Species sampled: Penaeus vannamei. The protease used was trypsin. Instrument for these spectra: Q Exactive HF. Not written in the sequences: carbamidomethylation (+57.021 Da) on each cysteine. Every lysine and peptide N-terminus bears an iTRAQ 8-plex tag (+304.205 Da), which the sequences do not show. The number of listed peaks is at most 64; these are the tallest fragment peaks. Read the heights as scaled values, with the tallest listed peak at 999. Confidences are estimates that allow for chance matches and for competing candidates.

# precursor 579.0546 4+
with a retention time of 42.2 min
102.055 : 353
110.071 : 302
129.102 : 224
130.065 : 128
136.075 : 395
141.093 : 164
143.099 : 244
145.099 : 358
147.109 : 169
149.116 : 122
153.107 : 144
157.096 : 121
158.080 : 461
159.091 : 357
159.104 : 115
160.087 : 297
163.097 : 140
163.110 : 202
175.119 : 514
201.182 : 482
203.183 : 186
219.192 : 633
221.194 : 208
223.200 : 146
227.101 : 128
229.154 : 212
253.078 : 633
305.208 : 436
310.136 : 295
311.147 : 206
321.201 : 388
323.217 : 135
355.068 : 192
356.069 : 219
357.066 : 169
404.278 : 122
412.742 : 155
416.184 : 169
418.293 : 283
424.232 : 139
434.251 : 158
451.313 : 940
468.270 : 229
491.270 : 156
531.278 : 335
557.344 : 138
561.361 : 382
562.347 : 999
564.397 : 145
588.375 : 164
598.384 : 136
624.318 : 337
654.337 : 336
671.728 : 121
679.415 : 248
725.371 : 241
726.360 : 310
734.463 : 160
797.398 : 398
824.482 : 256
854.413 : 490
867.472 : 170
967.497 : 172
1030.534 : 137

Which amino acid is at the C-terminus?
Lysine (K).

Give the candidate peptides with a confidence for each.
YADAELVWSQEEHK
Posterior probability: 99%

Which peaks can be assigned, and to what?
102.06	immonium E
110.07	immonium H
136.08	immonium Y
159.09	immonium W
305.21	whole tag
451.31	y1
468.27	b1
531.28	y6(2+)
588.38	y2
624.32	y7(2+)
654.34	b3
725.37	b4
854.41	b5
967.50	b6

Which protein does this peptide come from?
oxoglutarate dehydrogenase (succinyl-transferring) (C7M84_000101, A0A3R7MFH7), residues 702 to 715.